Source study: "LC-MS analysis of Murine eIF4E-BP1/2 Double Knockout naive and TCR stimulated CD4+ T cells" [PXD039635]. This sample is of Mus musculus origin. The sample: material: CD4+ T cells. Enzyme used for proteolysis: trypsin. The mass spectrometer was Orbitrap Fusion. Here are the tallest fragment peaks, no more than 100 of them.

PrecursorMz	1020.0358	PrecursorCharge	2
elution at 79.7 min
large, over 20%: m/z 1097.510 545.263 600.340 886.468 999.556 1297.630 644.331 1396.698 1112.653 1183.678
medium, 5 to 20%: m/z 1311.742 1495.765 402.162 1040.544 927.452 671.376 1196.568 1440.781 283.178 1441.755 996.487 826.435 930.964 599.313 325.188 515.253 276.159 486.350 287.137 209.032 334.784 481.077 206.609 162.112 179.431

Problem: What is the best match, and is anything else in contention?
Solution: LEGDALEQAIISQAPQVEK
Estimated confidence: 0.99

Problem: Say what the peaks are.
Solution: 276.159 is y2; 600.340 is y5; 671.376 is y6; 886.468 is y8; 999.556 is y9; 1112.653 is y10; 1183.678 is y11; 1311.742 is y12; 1440.781 is y13; 599.313 is b6; 927.452 is b9; 1040.544 is b10; 287.137 is int(SQA); 325.188 is int(PQV)

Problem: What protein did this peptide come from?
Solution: Tyrosine-protein kinase ZAP-70 (Zap70, P43404), residues 133 to 151.